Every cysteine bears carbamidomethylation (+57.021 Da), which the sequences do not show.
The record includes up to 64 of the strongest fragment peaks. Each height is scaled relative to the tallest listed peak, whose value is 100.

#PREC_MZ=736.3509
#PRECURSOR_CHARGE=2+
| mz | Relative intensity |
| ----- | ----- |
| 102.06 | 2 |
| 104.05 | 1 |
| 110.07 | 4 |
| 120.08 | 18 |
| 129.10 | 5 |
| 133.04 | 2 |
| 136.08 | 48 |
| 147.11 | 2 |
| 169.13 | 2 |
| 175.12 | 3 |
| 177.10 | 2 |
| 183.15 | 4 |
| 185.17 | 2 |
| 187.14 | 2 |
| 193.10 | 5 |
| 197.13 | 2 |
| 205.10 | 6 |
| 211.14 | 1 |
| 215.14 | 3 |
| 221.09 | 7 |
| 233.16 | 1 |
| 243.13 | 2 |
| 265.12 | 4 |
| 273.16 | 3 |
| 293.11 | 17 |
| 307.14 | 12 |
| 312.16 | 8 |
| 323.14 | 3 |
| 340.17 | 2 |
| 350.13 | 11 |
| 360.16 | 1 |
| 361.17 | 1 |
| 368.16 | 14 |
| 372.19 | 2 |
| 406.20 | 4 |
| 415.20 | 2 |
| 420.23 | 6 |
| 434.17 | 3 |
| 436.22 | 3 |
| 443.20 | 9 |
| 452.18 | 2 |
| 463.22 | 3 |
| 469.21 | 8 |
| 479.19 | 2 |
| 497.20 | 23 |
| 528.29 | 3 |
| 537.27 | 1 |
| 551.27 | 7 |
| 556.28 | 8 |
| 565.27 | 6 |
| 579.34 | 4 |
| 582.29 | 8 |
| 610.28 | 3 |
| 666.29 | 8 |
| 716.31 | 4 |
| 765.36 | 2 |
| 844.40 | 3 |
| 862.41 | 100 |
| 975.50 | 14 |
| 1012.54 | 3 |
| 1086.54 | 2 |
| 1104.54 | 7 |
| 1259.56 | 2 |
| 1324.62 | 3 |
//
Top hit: FGYEIPVDMLCK
Estimated probability: 99%
PTMs: only the fixed ones
Molecular formula: C67H102N14O19S2
Precursor mass error: -1.0 ppm
Intensity explained: 88%
Bond coverage: 11 of 11
Taxon: Nematostella vectensis
Neutral mass: 1470.687 Da
Peak assignments:
- imm E, 102.06
- imm M, 104.05
- imm F, 120.08
- y1-H2O, 129.10
- imm C(cam), 133.04
- imm Y, 136.08
- y1, 147.11
- int PV-CO, 169.13
- a2, 177.10
- int IP-CO, 183.15
- int GY-CO, 193.10
- int PV, 197.13
- b2, 205.10
- int IP, 211.14
- int EI-CO, 215.14
- int GY, 221.09
- int EI, 243.13
- int YE-CO, 265.12
- int YE, 293.11
- y2, 307.14
- int PVD, 312.16
- a3, 340.17
- int GYE, 350.13
- int DML, 360.16
- b3, 368.16
- int YEI, 406.20
- y3, 420.23
- int PVDM, 443.20
- int GYEI, 463.22
- a4, 469.21
- b4-H2O, 479.19
- b4, 497.20
- y4, 551.27
- int PVDML, 556.28
- a5, 582.29
- b5, 610.28
- y5, 666.29
- int PVDMLC, 716.31
- y6, 765.36
- y7-H2O, 844.40
- y7, 862.41
- y8, 975.50
- y9, 1104.54
- y11, 1324.62

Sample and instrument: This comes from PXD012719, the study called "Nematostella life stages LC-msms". Species of origin: Nematostella vectensis. Enzymatic digestion was performed using trypsin. The experiment used Q Exactive as its mass spectrometer. The software merged each recognised isotope cluster into one peak at charge 1.